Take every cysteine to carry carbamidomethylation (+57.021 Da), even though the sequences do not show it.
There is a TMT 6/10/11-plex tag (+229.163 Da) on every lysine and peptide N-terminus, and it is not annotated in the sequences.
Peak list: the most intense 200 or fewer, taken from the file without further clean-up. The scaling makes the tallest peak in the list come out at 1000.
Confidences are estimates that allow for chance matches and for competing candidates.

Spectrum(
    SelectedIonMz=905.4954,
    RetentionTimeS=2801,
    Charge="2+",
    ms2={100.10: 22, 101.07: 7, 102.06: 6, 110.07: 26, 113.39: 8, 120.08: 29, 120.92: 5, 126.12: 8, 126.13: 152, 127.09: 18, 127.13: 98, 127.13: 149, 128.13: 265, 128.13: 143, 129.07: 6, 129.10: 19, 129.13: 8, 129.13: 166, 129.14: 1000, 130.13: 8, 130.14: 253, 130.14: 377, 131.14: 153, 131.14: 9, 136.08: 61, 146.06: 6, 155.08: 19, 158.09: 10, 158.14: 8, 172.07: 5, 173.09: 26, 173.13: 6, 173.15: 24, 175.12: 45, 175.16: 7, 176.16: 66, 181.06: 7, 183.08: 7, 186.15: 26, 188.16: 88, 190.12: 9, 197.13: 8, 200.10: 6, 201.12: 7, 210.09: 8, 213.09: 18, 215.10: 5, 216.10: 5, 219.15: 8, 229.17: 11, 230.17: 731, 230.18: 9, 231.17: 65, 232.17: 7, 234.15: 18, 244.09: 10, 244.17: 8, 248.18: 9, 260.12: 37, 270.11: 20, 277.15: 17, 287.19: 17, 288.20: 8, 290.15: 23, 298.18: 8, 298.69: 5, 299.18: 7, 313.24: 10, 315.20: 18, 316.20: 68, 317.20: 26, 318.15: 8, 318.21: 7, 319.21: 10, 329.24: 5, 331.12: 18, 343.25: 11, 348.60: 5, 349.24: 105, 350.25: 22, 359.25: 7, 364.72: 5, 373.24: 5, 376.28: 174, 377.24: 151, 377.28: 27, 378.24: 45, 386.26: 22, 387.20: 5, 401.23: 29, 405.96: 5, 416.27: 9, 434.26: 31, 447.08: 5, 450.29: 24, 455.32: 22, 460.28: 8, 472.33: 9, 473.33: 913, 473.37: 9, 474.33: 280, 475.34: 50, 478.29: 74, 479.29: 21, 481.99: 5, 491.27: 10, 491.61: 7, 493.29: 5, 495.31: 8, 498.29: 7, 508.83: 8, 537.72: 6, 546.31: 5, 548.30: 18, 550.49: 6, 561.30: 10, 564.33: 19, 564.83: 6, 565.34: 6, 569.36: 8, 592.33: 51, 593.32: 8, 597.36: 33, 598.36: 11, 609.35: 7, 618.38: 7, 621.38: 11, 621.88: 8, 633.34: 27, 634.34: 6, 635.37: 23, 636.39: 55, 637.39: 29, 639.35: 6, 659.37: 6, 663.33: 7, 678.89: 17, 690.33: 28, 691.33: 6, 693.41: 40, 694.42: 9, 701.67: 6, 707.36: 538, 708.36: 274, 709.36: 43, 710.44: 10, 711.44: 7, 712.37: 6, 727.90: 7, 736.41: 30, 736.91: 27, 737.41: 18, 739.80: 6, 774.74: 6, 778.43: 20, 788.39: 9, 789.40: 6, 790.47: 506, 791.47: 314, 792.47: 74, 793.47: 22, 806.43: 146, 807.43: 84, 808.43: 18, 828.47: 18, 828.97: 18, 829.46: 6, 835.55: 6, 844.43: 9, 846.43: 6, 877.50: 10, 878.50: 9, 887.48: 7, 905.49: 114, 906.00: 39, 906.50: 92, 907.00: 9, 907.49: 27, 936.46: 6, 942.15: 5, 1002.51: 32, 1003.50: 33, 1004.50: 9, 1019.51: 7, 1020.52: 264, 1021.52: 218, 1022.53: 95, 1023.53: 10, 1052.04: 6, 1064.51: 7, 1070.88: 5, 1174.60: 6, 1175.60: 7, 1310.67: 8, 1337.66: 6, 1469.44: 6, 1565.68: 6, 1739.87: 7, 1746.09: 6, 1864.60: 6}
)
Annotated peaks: imm. F (120.08), tag reporter (126.12), tag reporter (126.13), int PG-CO (127.09), tag reporter (127.13), tag reporter (127.13), tag reporter (128.13), tag reporter (128.13), tag reporter (129.13), tag reporter (129.13), tag reporter (129.14), tag reporter (130.13), tag reporter (130.14), tag reporter (130.14), tag reporter (131.14), tag reporter (131.14), imm. Y (136.08), int PG (155.08), int DP (213.09), int DV (215.10), int TN (216.10), tag ion (230.17), tag ion M+1 (231.17), tag ion M+2 (232.17), int DPG (270.11), int PGY (318.15), int TND (331.12), a(1) (349.24), a(1) M+1 (350.25), y(1)-NH3 (359.25), y(1) (376.28), b(1) (377.24), y(1) M+1 (377.28), b(1) M+1 (378.24), a(2) (450.29), y(2)-H2O (455.32), b(2)-H2O (460.28), y(2) (473.33), y(2) M+1 (474.33), y(2) M+2 (475.34), b(2) (478.29), b(2) M+1 (479.29), a(3) (564.33), a(3) M+1 (565.34), b(3) (592.33), y(3)-H2O (618.38), y(3) (636.39), y(3) M+1 (637.39), b(4)-NH3 (690.33), b(4)-NH3 M+1 (691.33), y(4) (693.41), y(4) M+1 (694.42), b(4) (707.36), b(4) M+1 (708.36), b(4) M+2 (709.36), a(5) (778.43), y(5) (790.47), y(5) M+1 (791.47), y(5) M+2 (792.47), b(5) (806.43), b(5) M+1 (807.43), b(5) M+2 (808.43), b(6)-H2O (887.48), precursor++ (905.49), precursor++ M+1 (906.00), b(7)-H2O (1002.51), b(7)-NH3 (1003.50), b(7)-NH3 M+1 (1004.50), b(7) (1020.52), b(7) M+1 (1021.52), b(7) M+2 (1022.53), b(7) M+3 (1023.53), b(9) (1174.60), b(9) M+1 (1175.60), b(10) (1337.66)
Sequences that fit:
1. FTNDVVDPGYPK [secure]
Mods: only the fixed ones; Chemical formula: C78[13C]8H130N16[15N]2O24; Calculated monoisotopic mass: 1808.9714 Da; Mass error: +2.7 ppm; Share of listed intensity explained: 84%; Cleavages seen: 10 of 11; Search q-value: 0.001; From protein: Proteoglycan 4 (Prg4, Q9JM99); Organism: Mus musculus; Neutral mass: 1808.976 Da; Order taken from the database: V6-D7

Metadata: This sample is of Mus musculus origin. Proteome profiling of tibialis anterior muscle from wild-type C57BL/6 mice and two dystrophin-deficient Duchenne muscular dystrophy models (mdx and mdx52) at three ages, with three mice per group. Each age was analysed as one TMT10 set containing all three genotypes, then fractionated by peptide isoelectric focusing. Recorded for this sample: strain: C57BL/6 background; material: tibialis anterior muscle; health: mixed: healthy and Duchenne muscular dystrophy models; multiplexed genotypes: wild type, mdx, mdx52 (3 mice each); fraction: IEF fraction 25. The protease used was trypsin. Instrument used: Q Exactive. Fragmentation used: HCD.